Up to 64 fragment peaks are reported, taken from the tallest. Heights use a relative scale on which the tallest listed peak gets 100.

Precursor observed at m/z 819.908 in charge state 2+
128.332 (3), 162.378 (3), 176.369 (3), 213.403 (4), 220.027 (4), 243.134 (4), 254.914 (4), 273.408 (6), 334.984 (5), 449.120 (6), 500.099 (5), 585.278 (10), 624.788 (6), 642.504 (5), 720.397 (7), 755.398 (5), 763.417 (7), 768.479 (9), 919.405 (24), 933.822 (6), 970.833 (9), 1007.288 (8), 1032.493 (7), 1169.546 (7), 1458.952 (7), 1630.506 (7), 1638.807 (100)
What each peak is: 1638.81 -> precursor | 919.41 -> y9 | 585.28 -> y11++ | 1169.55 -> y11 | 1032.49 -> y10 | 720.40 -> b6 | 243.13 -> b2
Best match: LENIHIAESGPSESR (high, 90%)
Modified residues: none | Formula: C68H111N21O26 | Calculated monoisotopic mass: 1637.8009 Da | Bonds covered: 4 of 14 | Order taken from the database: L1-E2, N3-I4, A7-R15

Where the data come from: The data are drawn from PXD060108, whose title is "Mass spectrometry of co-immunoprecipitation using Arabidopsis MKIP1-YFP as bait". The origin of the sample is Arabidopsis thaliana. Digestion enzyme: trypsin. The mass spectrometer was Q Exactive. Fragment m/z values are singly charged equivalents where a charge could be assigned, and as recorded otherwise.